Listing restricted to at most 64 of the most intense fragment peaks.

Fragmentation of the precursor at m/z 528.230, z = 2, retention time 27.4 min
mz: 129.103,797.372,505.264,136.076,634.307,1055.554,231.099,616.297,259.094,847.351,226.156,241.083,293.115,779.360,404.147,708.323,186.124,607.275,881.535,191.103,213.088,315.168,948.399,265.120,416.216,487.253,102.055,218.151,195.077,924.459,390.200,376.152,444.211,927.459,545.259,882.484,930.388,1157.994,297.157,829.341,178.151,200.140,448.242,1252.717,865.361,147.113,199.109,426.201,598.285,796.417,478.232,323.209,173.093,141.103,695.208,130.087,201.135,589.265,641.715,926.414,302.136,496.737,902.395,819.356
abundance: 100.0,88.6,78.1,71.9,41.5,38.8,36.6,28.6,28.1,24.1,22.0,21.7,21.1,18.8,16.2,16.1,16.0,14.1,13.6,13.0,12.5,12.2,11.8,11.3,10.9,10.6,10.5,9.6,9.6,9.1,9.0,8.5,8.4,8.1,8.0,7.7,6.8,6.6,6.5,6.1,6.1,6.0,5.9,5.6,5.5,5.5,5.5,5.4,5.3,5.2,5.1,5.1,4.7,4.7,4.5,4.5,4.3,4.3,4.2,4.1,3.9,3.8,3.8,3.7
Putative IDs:
- EEYEGKETA - 0.99
Calculated mass: 1054.4455 Da
Backbone bonds with an ion: 6 of 8
Source protein: Cleavage stimulation factor subunit 3 (CSTF3, Q12996)
Residues: 514-522
Protein's organism: Homo sapiens
Precursor neutral mass: 1054.445 Da
Fragment annotation: 797.372 = y7, 505.264 = y5, 136.076 = immonium Y, 634.307 = y6, 231.099 = a2, 616.297 = y6-18, 259.094 = b2, 847.351 = b7-18, 241.083 = b2-18, 293.115 = EY internal, 779.360 = y7-18, 404.147 = b3-18, 186.124 = GK internal, 191.103 = y2, 315.168 = EGK internal, 948.399 = b8-18, 265.120 = EY-28 internal, 416.216 = GKET internal, 487.253 = y5-18, 102.055 = a1, 444.211 = EGKE internal, 297.157 = EGK-18 internal, 448.242 = y4, 865.361 = b7, 478.232 = YEGK internal, 173.093 = y2-18, 926.414 = y8, 302.136 = y3-18

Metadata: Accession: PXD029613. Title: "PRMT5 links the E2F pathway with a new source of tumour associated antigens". Sample species: Homo sapiens. Sample details: strain: HCT116; material: colon cancer cells. The spectra come from peptides that were not subjected to protease digestion. The data come from Orbitrap Fusion Lumos.